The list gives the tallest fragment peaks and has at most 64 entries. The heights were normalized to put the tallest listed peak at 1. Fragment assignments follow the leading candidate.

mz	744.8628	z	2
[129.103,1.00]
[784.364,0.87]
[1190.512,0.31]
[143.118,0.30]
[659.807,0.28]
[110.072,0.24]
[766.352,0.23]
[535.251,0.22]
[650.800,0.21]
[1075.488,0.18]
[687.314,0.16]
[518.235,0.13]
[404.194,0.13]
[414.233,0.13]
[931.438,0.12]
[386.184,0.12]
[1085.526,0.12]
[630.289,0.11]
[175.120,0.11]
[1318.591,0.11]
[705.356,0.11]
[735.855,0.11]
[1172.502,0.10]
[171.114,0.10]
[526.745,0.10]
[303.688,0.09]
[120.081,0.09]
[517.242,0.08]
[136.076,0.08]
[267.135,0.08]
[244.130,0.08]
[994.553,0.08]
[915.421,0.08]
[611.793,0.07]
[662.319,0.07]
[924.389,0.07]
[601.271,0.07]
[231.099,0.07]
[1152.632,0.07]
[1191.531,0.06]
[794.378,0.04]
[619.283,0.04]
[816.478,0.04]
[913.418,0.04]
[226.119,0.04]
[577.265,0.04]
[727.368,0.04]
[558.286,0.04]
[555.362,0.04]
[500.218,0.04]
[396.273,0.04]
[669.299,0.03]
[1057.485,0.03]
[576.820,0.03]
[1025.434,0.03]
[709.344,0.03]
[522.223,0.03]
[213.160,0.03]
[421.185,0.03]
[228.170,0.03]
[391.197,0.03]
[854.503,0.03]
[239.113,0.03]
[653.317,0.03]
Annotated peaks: y2 = 267.135, y3 = 404.194, y5 = 630.289, y6 = 687.314, y7 = 784.364, y8 = 931.438, y10 = 1075.488, y11 = 1190.512, y12 = 1318.591, y12++ = 659.807, y13++ = 709.344, b2 = 171.114, b4 = 414.233, b6 = 558.286, b7 = 705.356, b11 = 1085.526, b12++ = 611.793, b13++ = 662.319, y3-H2O = 386.184, y6-H2O = 669.299, y7-H2O = 766.352, y8-H2O = 913.418, y10-H2O = 1057.485, y11-H2O = 1172.502, y12-H2O++ = 650.800, b13-H2O++ = 653.317, a2 = 143.118, precursor-H2O++ = 735.855, int VK = 228.170, int HT = 239.113, int KD = 244.130, int GPEH = 421.185, int PGPEH = 518.235, int PGPEHT = 619.283, imm(H) = 110.072, imm(F) = 120.081
Matches:
#1 AVKDGSFPGPEHTF (0.99)
Chemical formula: C68H97N17O21 | Calculated monoisotopic mass: 1487.7045 Da | Precursor error: +4.4 ppm | Explained intensity: 65% | Backbone bonds with an ion: 11 of 13 | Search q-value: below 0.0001 | Precursor neutral mass: 1487.711 Da | Order taken from the database: G5-S6, P10-E11

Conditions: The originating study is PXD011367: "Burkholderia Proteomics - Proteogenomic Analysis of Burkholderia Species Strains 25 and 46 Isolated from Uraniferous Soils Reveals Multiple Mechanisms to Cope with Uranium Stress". Source organism: Burkholderia sp. H5.7(2011). Enzyme used for proteolysis: trypsin. Which instrument? Q Exactive.